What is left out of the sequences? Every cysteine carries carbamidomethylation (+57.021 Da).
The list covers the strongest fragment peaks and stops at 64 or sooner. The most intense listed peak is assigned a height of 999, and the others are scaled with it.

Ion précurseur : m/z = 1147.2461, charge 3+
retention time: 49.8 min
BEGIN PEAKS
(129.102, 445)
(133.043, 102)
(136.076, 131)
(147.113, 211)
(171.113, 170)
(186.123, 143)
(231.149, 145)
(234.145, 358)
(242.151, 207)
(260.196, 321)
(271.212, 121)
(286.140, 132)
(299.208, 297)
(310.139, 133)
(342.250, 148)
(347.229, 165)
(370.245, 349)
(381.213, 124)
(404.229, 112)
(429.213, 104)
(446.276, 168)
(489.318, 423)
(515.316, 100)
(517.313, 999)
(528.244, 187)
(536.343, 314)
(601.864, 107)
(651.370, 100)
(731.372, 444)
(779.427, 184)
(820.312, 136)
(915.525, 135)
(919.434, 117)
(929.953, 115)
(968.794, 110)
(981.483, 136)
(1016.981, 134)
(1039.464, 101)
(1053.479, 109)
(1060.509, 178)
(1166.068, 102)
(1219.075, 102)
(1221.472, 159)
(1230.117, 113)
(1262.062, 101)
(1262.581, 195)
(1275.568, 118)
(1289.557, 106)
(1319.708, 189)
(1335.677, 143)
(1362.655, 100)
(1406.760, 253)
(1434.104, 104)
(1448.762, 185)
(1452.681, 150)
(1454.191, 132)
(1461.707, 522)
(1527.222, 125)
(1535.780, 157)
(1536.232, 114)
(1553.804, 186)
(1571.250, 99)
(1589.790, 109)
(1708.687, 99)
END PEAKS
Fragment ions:
y1	147.113
y2	260.196
y4	536.343
y5	651.370
y6	779.427
y8	981.483
y11	1319.708
y12	1406.760
y13	1553.804
y20^2	1219.075
y21^2	1262.581
y23^2	1362.655
y25^2	1461.707
b2	186.123
b3	299.208
b4	370.245
b5	517.313
b9	915.525
b18^2	1016.981
b19^2	1060.509
y1-H2O	129.102
y6-H2O^2	381.213
y25-H2O^2	1452.681
a3	271.212
a4	342.250
a5	489.318
internal-GI	171.113
internal-GIA	242.151
internal-PTS	286.140
imm(C(cam))	133.043
imm(Y)	136.076
Assignment: KGIAFPTSISVNNCVCHFSPLKSDQDYILK as its M+1 isotope
Conf.: very likely
Modifications: only the fixed ones
Calculated mass: 3437.7112 Da
Protein match: Proliferation-associated protein 2G4 (PA2G4, Q9UQ80)
Species: Homo sapiens
Measured neutral mass: 3438.716 Da (M+1 peak)

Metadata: The sample material stems from Homo sapiens. The sample: clinical group: histologically normal; time: fetal; material: testis; extract: basic reversed-phase peptide fractionation; method: basic reversed-phase fractionation, LTQ Orbitrap Elite; fraction: 01. The protease here was trypsin. Fragment ions were generated by HCD.